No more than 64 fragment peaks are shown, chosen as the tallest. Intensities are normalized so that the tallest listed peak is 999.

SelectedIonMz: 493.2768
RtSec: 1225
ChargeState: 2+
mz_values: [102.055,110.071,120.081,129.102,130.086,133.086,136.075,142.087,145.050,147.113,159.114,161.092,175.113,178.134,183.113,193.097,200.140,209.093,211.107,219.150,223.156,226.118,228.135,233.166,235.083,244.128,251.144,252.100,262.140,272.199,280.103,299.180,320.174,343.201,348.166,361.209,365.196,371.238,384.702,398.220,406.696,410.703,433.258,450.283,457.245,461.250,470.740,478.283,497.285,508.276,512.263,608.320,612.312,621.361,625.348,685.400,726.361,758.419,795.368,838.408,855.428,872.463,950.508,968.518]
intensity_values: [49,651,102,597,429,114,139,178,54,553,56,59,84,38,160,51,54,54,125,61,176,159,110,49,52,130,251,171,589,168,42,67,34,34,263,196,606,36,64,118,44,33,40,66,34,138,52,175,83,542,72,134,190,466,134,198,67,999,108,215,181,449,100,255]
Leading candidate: LNHIFVDK
Match confidence: 99%
Mods: none; Elemental formula: C46H72N12O12; Error: -0.2 ppm; Share of listed intensity explained: 68%; Cleavages seen: 7 of 7; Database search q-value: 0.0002
Matched peaks:
y1+	147.113
y2+	262.140
y3+	361.209
y4+	508.276
y5+	621.361
y6+	758.419
y7+	872.463
b2+	228.135
b3+	365.196
b4+	478.283
b5+	625.348
y1-H2O+	129.102
y1-NH3+	130.086
y2-H2O+	244.128
y3-H2O+	343.201
y7-NH3+	855.428
b2-NH3+	211.107
b3-NH3+	348.166
b4-NH3+	461.250
b5-NH3+	608.320
a2+	200.140
a4+	450.283
internal HIF	398.220
internal HIFV	497.285
internal NHIF	512.263
imm. H	110.071
imm. F	120.081

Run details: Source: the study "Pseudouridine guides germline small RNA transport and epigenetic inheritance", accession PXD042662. The material is from Arabidopsis thaliana. Sample conditions: extract: anti-GFP immunoprecipitation. The proteins had been digested by trypsin. MS/MS acquired on Orbitrap Exploris 480.